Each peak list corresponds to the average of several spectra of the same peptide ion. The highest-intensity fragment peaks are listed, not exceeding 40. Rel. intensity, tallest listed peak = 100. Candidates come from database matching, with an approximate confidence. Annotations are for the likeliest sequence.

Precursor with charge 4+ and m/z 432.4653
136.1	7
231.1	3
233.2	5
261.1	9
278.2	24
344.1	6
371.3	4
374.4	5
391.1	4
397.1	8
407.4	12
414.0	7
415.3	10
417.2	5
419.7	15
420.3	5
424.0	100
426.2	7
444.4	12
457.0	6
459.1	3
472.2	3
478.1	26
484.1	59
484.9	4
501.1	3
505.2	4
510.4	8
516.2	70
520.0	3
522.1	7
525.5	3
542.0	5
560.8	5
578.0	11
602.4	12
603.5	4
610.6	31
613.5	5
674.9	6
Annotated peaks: b2-NH3 (261.1) | b2 (278.2) | y3 (371.3) | y11^3 (407.4) | y12-H2O^3 (444.4) | y13-H2O^3 (478.1) | y4 or y13^3 (484.1) | y14-H2O^3 or y9-H2O^2 (516.2) | y9^2 (525.5) | y10^2 (560.8) | b10-H2O^2 (578.0) | y11^2 (610.6) | y12^2 (674.9)
Top hit: YNTEVAHLEDALHSK 99%
Mods: none
Elemental formula: C75H115N21O26
Calculated mass: 1725.8322 Da
Intensity explained: 52%
Backbone bonds with an ion: 6 of 14
From protein: Endocytosis protein end4 (end4, Q9P6L5)
Protein positions: 600-614
Organism: Schizosaccharomyces pombe

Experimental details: Sample source (organism): Schizosaccharomyces pombe. Fragmentation | CID. Fragment tolerance: 0.5 m/z.